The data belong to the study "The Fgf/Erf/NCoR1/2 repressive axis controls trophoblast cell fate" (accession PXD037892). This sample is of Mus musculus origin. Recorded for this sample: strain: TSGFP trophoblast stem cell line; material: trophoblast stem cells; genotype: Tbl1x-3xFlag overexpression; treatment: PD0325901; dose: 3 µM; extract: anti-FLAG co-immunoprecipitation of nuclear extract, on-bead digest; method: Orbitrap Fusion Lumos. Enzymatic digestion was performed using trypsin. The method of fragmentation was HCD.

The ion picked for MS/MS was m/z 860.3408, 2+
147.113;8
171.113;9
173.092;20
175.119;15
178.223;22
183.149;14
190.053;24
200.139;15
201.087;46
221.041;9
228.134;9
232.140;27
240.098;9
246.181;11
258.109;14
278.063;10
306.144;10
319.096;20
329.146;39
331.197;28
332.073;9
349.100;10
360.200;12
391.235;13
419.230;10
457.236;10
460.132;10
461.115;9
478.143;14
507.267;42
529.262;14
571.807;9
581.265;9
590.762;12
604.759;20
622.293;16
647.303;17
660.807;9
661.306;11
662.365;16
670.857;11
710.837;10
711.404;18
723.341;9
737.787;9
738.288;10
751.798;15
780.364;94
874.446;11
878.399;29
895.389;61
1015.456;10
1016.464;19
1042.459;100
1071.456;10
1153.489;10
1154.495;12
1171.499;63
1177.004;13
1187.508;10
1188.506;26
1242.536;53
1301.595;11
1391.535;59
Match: AEQC[Methylthio]AEFDGTDFQGR 99%
Modified residues: methylthio (MMTS) blocking on C4; Precursor mass error: +0.3 ppm; Bonds covered: 13 of 14; From protein: Papilin (Papln, Q9EPX2); Location: 89-103; Organism: Mus musculus; Neutral mass: 1718.667 Da
Explained peaks:
147.113;8 (?)
171.113;9 (?)
173.092;20 (a2)
175.119;15 (y1)
178.223;22 (?)
183.149;14 (?)
190.053;24 (?)
200.139;15 (?)
201.087;46 (b2)
221.041;9 (int C[Methylthio]A)
228.134;9 (?)
232.140;27 (y2)
240.098;9 (int EQ-H2O)
246.181;11 (?)
258.109;14 (int EQ)
278.063;10 (int QC[Methylthio])
306.144;10 (?)
319.096;20 (?)
329.146;39 (b3)
331.197;28 (?)
332.073;9 (?)
349.100;10 (int QC[Methylthio]A)
360.200;12 (y3)
391.235;13 (?)
419.230;10 (?)
457.236;10 (?)
460.132;10 (b4-H2O)
461.115;9 (b4-NH3)
478.143;14 (b4)
507.267;42 (y4)
529.262;14 (?)
571.807;9 (?)
581.265;9 (?)
590.762;12 (?)
604.759;20 (?)
622.293;16 (y5)
647.303;17 (?)
660.807;9 (?)
661.306;11 (?)
662.365;16 (?)
670.857;11 (?)
710.837;10 (?)
711.404;18 (?)
723.341;9 (y6)
737.787;9 (?)
738.288;10 (?)
751.798;15 (?)
780.364;94 (y7)
874.446;11 (?)
878.399;29 (?)
895.389;61 (y8)
1015.456;10 (?)
1016.464;19 (?)
1042.459;100 (y9)
1071.456;10 (?)
1153.489;10 (y10-H2O)
1154.495;12 (y10-H2O M+1)
1171.499;63 (y10)
1177.004;13 (?)
1187.508;10 (?)
1188.506;26 (?)
1242.536;53 (y11)
1301.595;11 (?)
1391.535;59 (y12)